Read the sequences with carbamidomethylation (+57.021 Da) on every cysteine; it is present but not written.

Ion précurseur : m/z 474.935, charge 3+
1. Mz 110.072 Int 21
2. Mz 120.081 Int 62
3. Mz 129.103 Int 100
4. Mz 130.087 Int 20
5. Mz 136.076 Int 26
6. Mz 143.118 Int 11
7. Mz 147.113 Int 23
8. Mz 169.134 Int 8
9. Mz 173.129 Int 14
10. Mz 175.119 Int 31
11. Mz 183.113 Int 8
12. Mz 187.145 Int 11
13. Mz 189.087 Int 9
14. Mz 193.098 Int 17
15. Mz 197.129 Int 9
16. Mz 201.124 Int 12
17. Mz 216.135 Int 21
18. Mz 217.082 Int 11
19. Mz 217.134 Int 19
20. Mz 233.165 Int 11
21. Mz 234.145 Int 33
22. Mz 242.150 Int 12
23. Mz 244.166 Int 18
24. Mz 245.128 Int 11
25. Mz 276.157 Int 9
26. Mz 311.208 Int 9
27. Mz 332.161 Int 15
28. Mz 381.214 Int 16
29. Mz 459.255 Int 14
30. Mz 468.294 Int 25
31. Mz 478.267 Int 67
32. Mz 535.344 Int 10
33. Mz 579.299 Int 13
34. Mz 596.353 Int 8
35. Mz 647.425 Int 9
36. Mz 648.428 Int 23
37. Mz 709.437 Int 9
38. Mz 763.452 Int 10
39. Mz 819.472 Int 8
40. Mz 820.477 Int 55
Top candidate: SKITVTSEVPFSK, probability 90%
PTMs: none; Intensity explained: 45%; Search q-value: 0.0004; Protein's organism: Mus musculus; Neutral mass: 1421.783 Da; Order taken from the database: S1-K2, I3-V9
Fragment annotation: y1 (147.113), y2 (234.145), y3 (381.214), y4 (478.267), b2 (216.135), y1-H2O (129.103), y1-NH3 (130.087), b3-H2O (311.208), int. PFS (332.161), Imm-F (120.081)

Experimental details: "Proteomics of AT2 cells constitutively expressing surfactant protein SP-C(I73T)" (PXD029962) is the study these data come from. Sample species: Mus musculus. The sample: strain: C57BL/6J; material: isolated lung alveolar type 2 cells; genotype: wild type (WT/CreERT). The peptides come from proteins digested with trypsin. Instrument used: Q Exactive HF. Fragmentation used: HCD.